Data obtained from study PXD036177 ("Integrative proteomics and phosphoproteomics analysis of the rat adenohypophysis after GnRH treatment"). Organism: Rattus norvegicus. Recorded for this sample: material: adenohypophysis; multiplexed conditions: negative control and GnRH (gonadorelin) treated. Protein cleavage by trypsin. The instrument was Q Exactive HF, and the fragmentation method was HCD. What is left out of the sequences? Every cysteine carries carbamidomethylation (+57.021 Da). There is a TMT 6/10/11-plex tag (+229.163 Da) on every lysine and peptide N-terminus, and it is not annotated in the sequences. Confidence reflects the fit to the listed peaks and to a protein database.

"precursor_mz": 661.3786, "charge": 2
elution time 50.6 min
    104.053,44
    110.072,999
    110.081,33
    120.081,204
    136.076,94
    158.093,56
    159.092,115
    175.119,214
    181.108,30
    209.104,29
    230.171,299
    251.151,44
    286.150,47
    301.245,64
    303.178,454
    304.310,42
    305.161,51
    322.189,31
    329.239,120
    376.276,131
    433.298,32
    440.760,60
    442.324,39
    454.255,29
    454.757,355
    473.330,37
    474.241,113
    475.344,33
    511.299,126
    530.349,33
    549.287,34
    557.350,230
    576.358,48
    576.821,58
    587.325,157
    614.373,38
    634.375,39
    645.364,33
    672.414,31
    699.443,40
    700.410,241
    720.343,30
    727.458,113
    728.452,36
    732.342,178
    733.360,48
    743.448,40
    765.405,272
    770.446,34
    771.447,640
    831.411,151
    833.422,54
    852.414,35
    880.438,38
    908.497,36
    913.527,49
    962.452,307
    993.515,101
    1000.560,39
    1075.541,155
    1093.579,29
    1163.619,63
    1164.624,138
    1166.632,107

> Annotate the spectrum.
m/z 175.119: y1 +R
m/z 322.189: y2 +F
m/z 765.405: y6
m/z 880.438: y7 +D
m/z 993.515: y8 +L
m/z 329.239: b1 +V
m/z 442.324: b2 +L
m/z 557.350: b3 +D
m/z 614.373: b4 +G
m/z 727.458: b5 +L
m/z 913.527: b6 +W
m/z 1000.560: b7 +S
m/z 158.093: y1-NH3
m/z 305.161: y2-NH3
m/z 301.245: a1
m/z 120.081: immonium F
m/z 159.092: immonium W
m/z 230.171: whole tag

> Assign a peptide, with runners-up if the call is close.
VLDGLWSFR (very high, 99%)

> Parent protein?
Beta-glucuronidase (Gusb, P06760), residues 40 to 48.